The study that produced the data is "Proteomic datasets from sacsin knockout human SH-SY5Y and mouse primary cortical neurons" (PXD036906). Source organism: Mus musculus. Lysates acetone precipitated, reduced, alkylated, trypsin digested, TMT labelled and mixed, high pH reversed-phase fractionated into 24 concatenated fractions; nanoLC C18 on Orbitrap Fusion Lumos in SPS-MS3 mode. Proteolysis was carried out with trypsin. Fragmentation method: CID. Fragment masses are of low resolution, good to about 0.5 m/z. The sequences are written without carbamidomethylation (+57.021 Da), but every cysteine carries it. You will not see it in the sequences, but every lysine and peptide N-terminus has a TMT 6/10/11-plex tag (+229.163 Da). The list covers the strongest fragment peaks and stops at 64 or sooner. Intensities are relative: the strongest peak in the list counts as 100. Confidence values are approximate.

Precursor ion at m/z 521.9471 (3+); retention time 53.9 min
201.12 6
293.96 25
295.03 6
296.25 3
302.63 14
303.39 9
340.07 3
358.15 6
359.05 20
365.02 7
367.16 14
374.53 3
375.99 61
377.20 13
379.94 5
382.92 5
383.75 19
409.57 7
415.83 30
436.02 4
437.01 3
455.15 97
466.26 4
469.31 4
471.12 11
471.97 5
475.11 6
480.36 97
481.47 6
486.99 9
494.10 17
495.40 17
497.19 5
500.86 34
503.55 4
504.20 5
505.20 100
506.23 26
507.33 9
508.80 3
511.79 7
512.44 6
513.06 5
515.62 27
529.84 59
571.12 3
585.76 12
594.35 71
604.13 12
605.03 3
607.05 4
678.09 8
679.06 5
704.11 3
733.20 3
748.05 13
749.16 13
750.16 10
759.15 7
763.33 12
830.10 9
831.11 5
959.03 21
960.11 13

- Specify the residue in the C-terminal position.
  K = lysine.

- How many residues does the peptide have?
  The peptide has 10 residues.

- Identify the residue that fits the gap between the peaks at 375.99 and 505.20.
  The observed gap, 129.21, agrees with the residue mass of glutamate (E), 129.04.

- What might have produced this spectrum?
  * EEQVDGATEK, 95%

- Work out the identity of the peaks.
  b1 = 359.05, y1 = 375.99, b5++ = 415.83, y2 = 505.20, y2 iso1 = 506.23, b8++ or y8-H2O++ = 529.84, b9-H2O++ = 585.76, y9-H2O++ or b9++ = 594.35, b5 = 830.10, b5 iso1 = 831.11

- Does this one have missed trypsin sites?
  None.

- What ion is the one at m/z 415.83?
  m/z 415.83 = b5++; the first 5 residues (EEQVD), charge 2+.